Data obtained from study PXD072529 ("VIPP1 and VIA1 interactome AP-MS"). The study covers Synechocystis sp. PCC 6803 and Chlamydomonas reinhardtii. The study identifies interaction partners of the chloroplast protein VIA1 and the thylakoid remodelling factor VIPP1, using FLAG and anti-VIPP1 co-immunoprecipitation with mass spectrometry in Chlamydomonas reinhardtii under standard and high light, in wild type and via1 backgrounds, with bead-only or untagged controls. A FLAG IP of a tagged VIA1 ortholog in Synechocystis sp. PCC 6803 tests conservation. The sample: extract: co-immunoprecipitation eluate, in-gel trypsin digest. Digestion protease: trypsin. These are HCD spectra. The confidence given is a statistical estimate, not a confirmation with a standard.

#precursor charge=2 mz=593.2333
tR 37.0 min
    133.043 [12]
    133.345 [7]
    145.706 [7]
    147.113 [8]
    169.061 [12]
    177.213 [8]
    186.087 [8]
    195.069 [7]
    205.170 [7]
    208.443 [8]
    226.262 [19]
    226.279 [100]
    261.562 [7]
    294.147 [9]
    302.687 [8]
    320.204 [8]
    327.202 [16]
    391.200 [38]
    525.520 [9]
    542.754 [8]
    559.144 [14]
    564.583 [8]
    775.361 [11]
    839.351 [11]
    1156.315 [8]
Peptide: EGC(+57.02)DDAFPM(+15.99)K (0.90)
Mods: carbamidomethylation on C3 and oxidation on M9 | Formula: C48H72N12O19S2 | Bonds covered: 4 of 9 | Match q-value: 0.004 | Organism: Chlamydomonas reinhardtii | Measured neutral mass: 1184.452 Da
Fragment matches:
391.200	y3
327.202	y3-CH4SO
559.144	b5-H2O
169.061	b2-H2O
133.043	immonium C(cam)
775.361	y7-CH4SO
839.351	y7
294.147	y2
147.113	y1